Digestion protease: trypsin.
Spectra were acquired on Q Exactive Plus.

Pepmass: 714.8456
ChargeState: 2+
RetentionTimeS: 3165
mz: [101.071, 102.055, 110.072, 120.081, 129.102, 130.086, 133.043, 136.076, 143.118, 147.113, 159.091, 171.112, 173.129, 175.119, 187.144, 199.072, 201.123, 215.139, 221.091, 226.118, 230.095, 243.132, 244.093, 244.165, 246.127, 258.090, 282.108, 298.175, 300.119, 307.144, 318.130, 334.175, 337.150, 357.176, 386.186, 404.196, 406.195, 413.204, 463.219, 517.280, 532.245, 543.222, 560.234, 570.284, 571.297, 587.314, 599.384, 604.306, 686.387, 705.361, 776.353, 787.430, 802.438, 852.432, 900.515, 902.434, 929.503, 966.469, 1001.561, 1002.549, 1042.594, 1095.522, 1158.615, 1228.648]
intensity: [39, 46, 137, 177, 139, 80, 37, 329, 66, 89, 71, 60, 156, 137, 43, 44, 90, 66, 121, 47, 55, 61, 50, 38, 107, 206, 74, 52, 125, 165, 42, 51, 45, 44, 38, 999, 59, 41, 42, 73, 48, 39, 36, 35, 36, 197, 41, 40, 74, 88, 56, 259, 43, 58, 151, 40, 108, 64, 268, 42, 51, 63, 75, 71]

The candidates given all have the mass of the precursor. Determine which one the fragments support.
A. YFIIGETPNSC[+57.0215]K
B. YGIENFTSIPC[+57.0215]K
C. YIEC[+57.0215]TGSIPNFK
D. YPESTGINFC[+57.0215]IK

Best fit: B

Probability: 0.99
Peak labels: 147.113 is y1; 307.144 is y2; 404.196 is y3; 517.280 is y4; 604.306 is y5; 705.361 is y6; 852.432 is y7; 966.469 is y8; 1095.522 is y9; 221.091 is b2; 334.175 is b3; 463.219 is b4; 129.102 is y1-H2O; 130.086 is y1-NH3; 386.186 is y3-H2O; 560.234 is b5-NH3; 298.175 is internal SIP; 357.176 is internal IEN; 102.055 is imm. E; 120.081 is imm. F; 133.043 is imm. C(cam); 136.076 is imm. Y